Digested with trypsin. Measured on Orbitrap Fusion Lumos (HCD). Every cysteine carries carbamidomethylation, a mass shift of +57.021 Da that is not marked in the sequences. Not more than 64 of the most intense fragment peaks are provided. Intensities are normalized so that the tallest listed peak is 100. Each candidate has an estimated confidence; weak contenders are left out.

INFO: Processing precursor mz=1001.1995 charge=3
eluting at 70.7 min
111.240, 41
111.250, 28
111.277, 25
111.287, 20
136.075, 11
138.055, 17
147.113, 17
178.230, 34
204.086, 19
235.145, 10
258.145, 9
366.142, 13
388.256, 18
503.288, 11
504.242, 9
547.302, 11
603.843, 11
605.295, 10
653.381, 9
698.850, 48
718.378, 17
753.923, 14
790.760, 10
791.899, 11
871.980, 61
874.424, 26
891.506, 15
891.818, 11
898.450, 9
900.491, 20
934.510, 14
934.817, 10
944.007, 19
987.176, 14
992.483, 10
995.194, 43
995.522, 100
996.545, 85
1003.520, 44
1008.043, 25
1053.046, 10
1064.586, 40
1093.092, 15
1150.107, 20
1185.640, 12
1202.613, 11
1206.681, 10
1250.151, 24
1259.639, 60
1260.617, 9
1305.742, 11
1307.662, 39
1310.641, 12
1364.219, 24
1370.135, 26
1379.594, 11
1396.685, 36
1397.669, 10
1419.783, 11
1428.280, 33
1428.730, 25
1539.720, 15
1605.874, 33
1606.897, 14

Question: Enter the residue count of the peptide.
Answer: It has 28 residues.

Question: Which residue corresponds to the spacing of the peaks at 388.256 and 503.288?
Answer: A gap of 115.032 fits aspartate (D), residue mass 115.027.

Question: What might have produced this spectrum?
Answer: AEELRQGLVPLVNSVHGSQLGNAEDLQK
Confidence in the match: almost certain

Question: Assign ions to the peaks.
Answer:
* 147.113 = y1
* 258.145 = y2-NH3
* 388.256 = y3
* 503.288 = y4
* 547.302 = b10^2
* 603.843 = b11^2
* 653.381 = b12^2
* 698.850 = y13^2
* 753.923 = b14^2
* 791.899 = y15^2
* 871.980 = b16^2
* 874.424 = y8
* 898.450 = y17^2
* 900.491 = b17^2
* 944.007 = b18^2
* 995.194 = precursor-H2O^3
* 995.522 = precursor-NH3^3
* 996.545 = b9
* 1003.520 = y19^2
* 1008.043 = b19^2
* 1053.046 = y20^2
* 1064.586 = b20^2
* 1093.092 = b21^2
* 1150.107 = b22^2
* 1185.640 = b23^2
* 1202.613 = y11
* 1206.681 = b11
* 1250.151 = b24^2
* 1259.639 = y12
* 1305.742 = b12
* 1307.662 = b25^2
* 1364.219 = b26^2
* 1396.685 = y13
* 1419.783 = b13
* 1605.874 = b15

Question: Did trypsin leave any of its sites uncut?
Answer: Uncut after R5; total 1.

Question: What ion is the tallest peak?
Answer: m/z: 995.522 | Ion: precursor-NH3^3 | Description: the whole peptide after loss of ammonia

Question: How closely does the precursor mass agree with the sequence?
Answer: The theoretical m/z is 1001.1949, which gives an error of +4.6 ppm.

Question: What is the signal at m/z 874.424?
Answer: At m/z 874.424: y8, corresponding to the last 8 residues (GNAEDLQK), charge 1+.